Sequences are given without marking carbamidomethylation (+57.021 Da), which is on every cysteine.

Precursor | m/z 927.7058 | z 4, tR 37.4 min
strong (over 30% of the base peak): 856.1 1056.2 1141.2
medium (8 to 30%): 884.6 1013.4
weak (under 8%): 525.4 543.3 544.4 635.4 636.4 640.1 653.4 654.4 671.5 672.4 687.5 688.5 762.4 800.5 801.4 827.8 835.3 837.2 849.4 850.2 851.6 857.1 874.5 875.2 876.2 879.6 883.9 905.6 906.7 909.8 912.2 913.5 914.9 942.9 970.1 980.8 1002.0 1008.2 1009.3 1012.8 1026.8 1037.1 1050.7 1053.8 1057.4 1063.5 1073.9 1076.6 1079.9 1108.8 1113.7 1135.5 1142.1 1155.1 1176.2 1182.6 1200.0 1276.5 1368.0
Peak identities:
b22^2+ 1141.2
y6 687.5
y8 913.5
y7 800.5
b8 671.5
y6 isotope 688.5
b8-H2O 653.4
y7 isotope 801.4
b8 isotope 672.4
b8-H2O isotope 654.4
Assignment: SSLPSAGAPDAEFNPNTDHTRDNAQSLILPQLSSR picked at isotope +1, weak, 60%; else SSLPSAGAPDAEFNPN[+0.9840]TDHTRDNAQSLILPQLSSR, very weak, 15%
Deamidation and a 13C precursor both add about 1 Da.
Measured neutral mass: 3706.794 Da (M+1 peak)

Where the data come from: The material is from Rattus norvegicus. Sample conditions: strain: Brown Norway; material: retina. The digestion used trypsin. Instrument = LTQ Orbitrap Velos. Fragment m/z values are accurate only to about 0.5.